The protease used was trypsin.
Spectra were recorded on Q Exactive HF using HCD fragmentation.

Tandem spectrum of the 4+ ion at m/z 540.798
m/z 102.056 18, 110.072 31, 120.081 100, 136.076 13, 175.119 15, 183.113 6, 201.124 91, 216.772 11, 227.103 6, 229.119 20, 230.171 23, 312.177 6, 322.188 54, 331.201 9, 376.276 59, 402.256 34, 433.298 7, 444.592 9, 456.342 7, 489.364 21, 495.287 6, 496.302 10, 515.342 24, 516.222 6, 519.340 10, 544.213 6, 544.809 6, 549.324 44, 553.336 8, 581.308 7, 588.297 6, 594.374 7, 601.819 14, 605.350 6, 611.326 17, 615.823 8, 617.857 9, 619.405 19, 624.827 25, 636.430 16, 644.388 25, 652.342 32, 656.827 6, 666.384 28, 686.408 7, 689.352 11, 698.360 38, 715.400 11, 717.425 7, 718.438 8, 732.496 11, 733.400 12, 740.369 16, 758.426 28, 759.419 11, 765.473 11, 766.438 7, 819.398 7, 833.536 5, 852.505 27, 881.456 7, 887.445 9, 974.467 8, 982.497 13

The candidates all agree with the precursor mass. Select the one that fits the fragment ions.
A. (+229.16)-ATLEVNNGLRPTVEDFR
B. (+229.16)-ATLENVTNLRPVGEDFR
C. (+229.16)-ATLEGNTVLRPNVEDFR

B. A count of matched b and y ions gives 6 for A, 9 for B and 5 for C.

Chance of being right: 99%
Peak annotations:
102.056,E immonium
120.081,F immonium
175.119,y_1
230.171,tag ion
322.188,y_2
402.256,b_2
515.342,b_3
601.819,y_10++
644.388,b_4
652.342,y_11++
758.426,b_5
819.398,y_7